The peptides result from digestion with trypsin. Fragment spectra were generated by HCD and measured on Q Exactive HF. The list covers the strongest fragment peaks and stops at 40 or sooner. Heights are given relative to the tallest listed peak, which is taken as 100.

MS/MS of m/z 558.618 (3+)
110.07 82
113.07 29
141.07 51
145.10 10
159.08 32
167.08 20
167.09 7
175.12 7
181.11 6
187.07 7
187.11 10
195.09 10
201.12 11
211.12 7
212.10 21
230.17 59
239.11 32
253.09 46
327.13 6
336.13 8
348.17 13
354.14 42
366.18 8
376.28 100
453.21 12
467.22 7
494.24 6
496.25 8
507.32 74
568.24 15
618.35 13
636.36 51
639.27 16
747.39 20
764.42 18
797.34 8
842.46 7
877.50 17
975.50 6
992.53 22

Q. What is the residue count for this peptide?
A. The peptide is 13 residues long.

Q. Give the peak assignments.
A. {"110.07": "H immonium", "141.07": "b2-H2O", "159.08": "b2", "187.07": "internal-AD", "201.12": "internal-VT", "211.12": "internal-TH-CO", "212.10": "b3-H2O", "230.17": "intact tag", "239.11": "internal-TH", "253.09": "internal-HD", "327.13": "b4-H2O", "336.13": "internal-THD-H2O", "354.14": "internal-THD", "366.18": "internal-HDL", "376.28": "y1", "453.21": "internal-DVTH", "467.22": "internal-THDL", "494.24": "internal-HDLQ", "507.32": "y2", "618.35": "y3-H2O", "636.36": "y3", "747.39": "y4-NH3", "764.42": "y4", "797.34": "b8", "877.50": "y5", "975.50": "y6-NH3", "992.53": "y6"}

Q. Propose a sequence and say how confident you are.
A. GTADVTHDLQEMK[TMT6plex]
Conf.: very high

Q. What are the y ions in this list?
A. y1, y2, y3, y4, y5 and y6.